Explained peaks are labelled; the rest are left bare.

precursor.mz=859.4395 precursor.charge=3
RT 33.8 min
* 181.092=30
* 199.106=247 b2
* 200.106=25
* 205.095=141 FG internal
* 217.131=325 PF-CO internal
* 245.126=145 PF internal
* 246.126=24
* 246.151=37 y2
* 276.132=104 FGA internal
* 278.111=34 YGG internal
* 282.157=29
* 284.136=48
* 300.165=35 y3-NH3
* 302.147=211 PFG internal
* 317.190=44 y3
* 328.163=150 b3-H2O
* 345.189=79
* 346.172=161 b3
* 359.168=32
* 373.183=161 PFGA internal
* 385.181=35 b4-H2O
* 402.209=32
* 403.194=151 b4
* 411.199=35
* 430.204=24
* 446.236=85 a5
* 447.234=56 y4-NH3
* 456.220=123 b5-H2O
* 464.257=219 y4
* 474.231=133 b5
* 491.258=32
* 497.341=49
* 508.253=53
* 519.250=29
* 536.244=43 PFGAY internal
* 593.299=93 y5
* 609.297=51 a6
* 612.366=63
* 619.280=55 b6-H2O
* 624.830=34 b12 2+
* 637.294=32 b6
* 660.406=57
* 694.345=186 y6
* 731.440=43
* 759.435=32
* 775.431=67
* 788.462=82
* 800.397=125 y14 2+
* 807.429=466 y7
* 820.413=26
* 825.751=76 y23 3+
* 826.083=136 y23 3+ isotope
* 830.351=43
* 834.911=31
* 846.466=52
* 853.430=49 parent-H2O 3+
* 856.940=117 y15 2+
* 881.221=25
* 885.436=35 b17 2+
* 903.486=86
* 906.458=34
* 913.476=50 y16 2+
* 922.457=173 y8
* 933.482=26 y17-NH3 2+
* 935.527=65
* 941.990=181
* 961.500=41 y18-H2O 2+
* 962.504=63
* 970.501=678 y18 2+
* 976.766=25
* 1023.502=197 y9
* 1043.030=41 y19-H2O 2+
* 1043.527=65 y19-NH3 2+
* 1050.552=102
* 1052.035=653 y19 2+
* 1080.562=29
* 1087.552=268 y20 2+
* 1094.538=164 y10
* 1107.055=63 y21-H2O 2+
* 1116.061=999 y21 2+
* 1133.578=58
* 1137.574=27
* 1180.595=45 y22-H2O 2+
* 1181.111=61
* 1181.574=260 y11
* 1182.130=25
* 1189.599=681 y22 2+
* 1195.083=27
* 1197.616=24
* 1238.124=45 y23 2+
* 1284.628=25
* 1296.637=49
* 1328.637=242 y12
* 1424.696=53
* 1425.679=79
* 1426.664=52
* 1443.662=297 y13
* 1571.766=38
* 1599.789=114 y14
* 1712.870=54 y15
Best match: TPFGAYGGLLK(me2)DFSATDLTEFAAR
Reliability: high, 90%
Theoretical neutral mass: 2575.2959 Da; Intensity explained: 81%; Bond coverage: 21 of 23; Source protein: 3-ketoacyl-CoA thiolase, mitochondrial (Acaa2, Q8BWT1); Measured neutral mass: 2575.297 Da

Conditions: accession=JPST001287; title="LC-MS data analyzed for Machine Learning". Sample origin: Mus musculus. The sample was digested using trypsin. Note that the instrument was Q Exactive.